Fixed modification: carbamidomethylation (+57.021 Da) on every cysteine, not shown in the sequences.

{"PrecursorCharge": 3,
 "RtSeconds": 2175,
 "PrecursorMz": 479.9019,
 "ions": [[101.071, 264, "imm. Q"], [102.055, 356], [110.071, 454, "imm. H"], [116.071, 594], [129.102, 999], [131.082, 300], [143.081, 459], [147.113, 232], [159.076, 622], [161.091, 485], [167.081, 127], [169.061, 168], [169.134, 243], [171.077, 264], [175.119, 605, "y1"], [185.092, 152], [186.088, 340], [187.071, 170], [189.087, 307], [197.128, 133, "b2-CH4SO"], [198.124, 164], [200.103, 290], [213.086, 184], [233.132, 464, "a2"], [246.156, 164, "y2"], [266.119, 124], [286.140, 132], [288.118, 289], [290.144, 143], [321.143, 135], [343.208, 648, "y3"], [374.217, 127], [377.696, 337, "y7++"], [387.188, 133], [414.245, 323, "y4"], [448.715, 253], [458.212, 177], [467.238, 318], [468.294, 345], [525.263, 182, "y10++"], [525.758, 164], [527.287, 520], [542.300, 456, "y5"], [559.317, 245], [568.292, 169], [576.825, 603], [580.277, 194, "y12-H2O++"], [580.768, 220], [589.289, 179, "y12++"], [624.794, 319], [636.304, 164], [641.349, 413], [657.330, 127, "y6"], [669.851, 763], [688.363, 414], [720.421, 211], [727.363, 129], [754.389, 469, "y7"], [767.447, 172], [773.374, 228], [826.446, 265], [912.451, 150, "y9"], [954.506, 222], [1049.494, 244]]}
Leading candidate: M(ox)IAGHGTPDQAPAR (prob. 0.99)
Mods: oxidation on M1
Molecular formula: C59H96N20O20S
Calculated mass: 1436.6830 Da
Mass error: +0.6 ppm
Explained intensity: 27%
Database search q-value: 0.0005
Cleavage: one end was not made by the enzyme

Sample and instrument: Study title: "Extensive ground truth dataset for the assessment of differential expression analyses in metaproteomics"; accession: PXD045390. Enzymatic digestion was performed using trypsin. Data were collected with HCD fragmentation on Orbitrap Exploris 480.